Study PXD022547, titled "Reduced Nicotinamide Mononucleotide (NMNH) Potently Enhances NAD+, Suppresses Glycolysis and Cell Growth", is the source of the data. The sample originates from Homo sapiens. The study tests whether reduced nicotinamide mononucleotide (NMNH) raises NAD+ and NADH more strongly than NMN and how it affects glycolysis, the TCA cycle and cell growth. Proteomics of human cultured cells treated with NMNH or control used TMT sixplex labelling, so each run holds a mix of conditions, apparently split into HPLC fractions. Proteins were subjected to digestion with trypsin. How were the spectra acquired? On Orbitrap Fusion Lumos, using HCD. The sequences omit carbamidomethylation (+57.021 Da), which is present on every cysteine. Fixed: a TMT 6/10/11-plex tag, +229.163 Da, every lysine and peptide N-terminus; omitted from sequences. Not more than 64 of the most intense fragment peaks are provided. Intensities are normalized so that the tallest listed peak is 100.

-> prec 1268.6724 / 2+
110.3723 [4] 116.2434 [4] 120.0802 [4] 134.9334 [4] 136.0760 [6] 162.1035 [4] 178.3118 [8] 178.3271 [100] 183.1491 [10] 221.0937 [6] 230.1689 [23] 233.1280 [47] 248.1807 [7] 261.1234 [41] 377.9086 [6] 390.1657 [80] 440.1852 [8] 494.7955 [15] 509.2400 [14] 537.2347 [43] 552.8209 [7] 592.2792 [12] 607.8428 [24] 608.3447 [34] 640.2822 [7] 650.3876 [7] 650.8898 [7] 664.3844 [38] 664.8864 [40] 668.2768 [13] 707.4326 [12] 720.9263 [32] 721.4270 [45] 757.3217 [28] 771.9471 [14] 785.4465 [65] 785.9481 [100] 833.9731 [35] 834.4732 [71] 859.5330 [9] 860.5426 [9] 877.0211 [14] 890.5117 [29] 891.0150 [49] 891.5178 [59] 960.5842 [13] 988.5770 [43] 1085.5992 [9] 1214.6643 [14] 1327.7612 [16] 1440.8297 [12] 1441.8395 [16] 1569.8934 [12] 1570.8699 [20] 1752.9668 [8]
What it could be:
  TNGKEPELLEPIPYEFMA: 99%
PTMs: only the fixed ones | Precursor mass error: -1.3 ppm | Protein: Large ribosomal subunit protein eL21 (RPL21, P46778) | Location: 143-160 | Protein's organism: Homo sapiens | Precursor neutral mass: 2535.330 Da | Order not shown by the fragments: T1-K4, P6-E7, P13-F16, M17-A18
Assigned peaks: 221.0937 y2, 757.3217 y6, 859.5330 b4, 988.5770 b5, 1214.6643 b7, 1327.7612 b8, 1440.8297 b9, 720.9263 b9^2, 1569.8934 b10, 785.4465 b10^2, 833.9731 b11^2, 890.5117 b12^2, 960.5842 a5, 390.1657 int. PYE, 537.2347 int. PYEF, 668.2768 int. PYEFM, 120.0802 F immonium, 136.0760 Y immonium, 230.1689 whole tag, 721.4270 b9^2 iso1, 785.9481 b10^2 iso1, 834.4732 b11^2 iso1, 860.5426 b4 iso1, 891.0150 b12^2 iso1, 891.5178 b12^2 iso2, 1441.8395 b9 iso1